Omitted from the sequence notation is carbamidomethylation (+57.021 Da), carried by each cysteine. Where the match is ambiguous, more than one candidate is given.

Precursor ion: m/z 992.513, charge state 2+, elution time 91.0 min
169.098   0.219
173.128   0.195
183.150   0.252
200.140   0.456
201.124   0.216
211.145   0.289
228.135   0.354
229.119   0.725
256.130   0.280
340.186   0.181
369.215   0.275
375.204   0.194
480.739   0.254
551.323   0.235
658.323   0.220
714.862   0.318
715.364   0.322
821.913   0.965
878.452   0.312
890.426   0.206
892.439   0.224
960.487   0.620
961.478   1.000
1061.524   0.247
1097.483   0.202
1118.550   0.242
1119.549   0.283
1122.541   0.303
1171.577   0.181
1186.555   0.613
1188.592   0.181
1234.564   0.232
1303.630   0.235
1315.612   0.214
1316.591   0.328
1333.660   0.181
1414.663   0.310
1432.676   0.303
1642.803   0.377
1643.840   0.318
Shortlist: {"VELPLEDQVGDLEALSEK": "90%"}
Modifications: none
Formula: C86H142N20O33
Share of listed intensity explained: 38%
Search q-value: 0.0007
Protein: A-kinase anchor protein 12 (Akap12, Q9WTQ5)
Matched peaks:
y9	961.48
y11 +QV	1188.59
y12 +D	1303.63
y13 +E	1432.68
y15 +PL	1642.80
y15++	821.91
y16++ +L	878.45
b2 +VE	229.12
y11-NH3	1171.58
y13-H2O	1414.66
a2	201.12
int. ELP	340.19

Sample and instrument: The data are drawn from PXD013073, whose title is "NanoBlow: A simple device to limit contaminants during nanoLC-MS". The sample is from Mus musculus. Sample details: material: brain tryptic digest; dose: 100 ng peptide injected. The proteins were cleaved with trypsin. Fragmentation was carried out by HCD, with Q Exactive as the instrument.